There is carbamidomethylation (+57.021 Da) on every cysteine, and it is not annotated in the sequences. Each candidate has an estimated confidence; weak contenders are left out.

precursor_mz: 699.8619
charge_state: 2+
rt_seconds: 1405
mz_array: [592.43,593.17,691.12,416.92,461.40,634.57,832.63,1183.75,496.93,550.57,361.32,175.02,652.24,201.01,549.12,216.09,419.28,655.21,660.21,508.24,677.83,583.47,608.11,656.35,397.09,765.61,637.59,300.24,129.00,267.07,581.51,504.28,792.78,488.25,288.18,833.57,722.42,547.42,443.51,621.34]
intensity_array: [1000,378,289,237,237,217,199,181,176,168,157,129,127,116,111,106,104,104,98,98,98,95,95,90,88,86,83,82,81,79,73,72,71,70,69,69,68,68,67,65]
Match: TNPSDHLSKPFR
P(correct): 99%
PTMs: none
Elemental formula: C61H95N19O19
Calculated monoisotopic mass: 1397.7052 Da
Error: +2.9 ppm
Share of listed intensity explained: 41%
Backbone bonds with an ion: 6 of 11
Order taken from the database: T1-N2, P3-H6, P10-F11
Peak identities: 175.02 = y1; 216.09 = b2; 419.28 = y3; 547.42 = y4; 583.47 = y10-H2O++; 592.43 = y10++; 634.57 = y5; 652.24 = b6; 691.12 = parent-H2O++; 765.61 = b7; 1183.75 = y10

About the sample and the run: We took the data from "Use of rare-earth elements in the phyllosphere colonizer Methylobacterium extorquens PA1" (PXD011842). Source species: Methylorubrum extorquens PA1. Cleavage enzyme: trypsin. Measured on Orbitrap Fusion (HCD). Expect fragment mass errors of up to 0.5 m/z.